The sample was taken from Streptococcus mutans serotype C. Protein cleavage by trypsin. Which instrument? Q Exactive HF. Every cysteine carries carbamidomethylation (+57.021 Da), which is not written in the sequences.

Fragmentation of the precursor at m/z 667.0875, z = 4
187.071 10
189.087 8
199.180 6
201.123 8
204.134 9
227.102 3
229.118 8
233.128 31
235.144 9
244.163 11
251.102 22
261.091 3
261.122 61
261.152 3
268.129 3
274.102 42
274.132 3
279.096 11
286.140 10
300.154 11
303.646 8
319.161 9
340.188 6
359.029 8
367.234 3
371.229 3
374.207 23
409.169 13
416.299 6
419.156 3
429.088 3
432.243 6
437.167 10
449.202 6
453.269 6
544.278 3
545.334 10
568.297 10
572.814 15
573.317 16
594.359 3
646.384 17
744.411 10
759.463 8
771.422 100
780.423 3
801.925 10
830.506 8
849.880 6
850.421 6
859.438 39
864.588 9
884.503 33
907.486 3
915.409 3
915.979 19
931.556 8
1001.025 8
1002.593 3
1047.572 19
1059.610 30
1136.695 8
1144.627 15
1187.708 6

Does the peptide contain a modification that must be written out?
Yes. Modification list: deamidation on N10.

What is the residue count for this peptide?
25 residues.

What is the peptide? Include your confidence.
1) SADYVEGLIN(deam)DANDKGATALTEIKR (99%)

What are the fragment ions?
m/z 268.129: internal-VEG-H2O
m/z 274.102: b3
m/z 286.140: internal-VEG
m/z 300.154: internal-EGL
m/z 371.229: y6-H2O(2+)
m/z 409.169: a4
m/z 416.299: y3
m/z 419.156: b4-H2O
m/z 437.167: b4
m/z 449.202: internal-ADYV
m/z 545.334: y4
m/z 594.359: y11(2+)
m/z 646.384: y5
m/z 744.411: y14(2+)
m/z 759.463: y6
m/z 801.925: y15(2+)
m/z 830.506: y7
m/z 859.438: y16(2+)
m/z 915.979: y17(2+)
m/z 931.556: y8
m/z 1001.025: y19(2+)
m/z 1002.593: y9
m/z 1059.610: y10
m/z 1187.708: y11

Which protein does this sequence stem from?
NADP-dependent glyceraldehyde-3-phosphate dehydrogenase (IGS65_004625, A0AAX1K4Y0), residues 330 to 354.

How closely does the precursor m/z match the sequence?
Compared with the calculated m/z (667.0883), the error amounts to -1.3 ppm.